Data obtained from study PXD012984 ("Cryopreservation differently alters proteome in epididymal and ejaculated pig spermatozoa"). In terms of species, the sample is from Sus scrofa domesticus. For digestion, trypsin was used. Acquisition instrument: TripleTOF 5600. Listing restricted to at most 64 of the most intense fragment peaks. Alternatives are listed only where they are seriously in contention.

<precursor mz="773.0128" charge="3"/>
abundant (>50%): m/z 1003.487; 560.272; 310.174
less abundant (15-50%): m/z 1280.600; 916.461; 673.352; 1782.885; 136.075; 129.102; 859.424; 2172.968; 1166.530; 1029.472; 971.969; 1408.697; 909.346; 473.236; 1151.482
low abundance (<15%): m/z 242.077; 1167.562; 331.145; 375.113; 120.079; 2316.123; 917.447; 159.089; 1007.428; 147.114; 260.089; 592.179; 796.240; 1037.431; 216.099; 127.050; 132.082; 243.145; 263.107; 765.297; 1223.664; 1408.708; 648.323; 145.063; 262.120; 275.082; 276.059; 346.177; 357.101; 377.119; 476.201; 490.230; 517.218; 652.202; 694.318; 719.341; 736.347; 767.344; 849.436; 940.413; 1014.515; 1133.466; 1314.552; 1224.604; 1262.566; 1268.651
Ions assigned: {"147.114": "y(1) +K", "310.174": "y(2) +Y", "473.236": "y(3) +Y", "560.272": "y(4) +S", "673.352": "y(5) +I", "859.424": "y(6) +W", "916.461": "y(7) +G", "1003.487": "y(8) +S", "1166.530": "y(9) +Y", "1280.600": "y(10) +N", "1408.697": "y(11) +K", "1782.885": "y(15)", "971.969": "y(16)++ +C(cam)", "1029.472": "y(17)++ +D", "2172.968": "y(18) +D", "145.063": "b(2) +GS", "260.089": "b(3) +D", "375.113": "b(4) +D", "909.346": "b(9)", "1037.431": "b(10) +K", "1151.482": "b(11) +N", "1314.552": "b(12) +Y", "129.102": "y(1)-H2O", "1262.566": "y(10)-H2O", "127.050": "b(2)-H2O", "242.077": "b(3)-H2O", "357.101": "b(4)-H2O", "1133.466": "b(11)-H2O", "767.344": "p-NH3+++", "243.145": "int(KN)", "262.120": "int(GGF)", "275.082": "int(C(cam)GG)", "120.079": "imm. F", "136.075": "imm. Y", "159.089": "imm. W"}
Leading candidate: GSDDC(cam)GGFLKNYSGWISYYK 99%
PTMs: carbamidomethylation on C5
Formula: C105H145N25O33S
Explained intensity: 75%
Bonds covered: 15 of 19
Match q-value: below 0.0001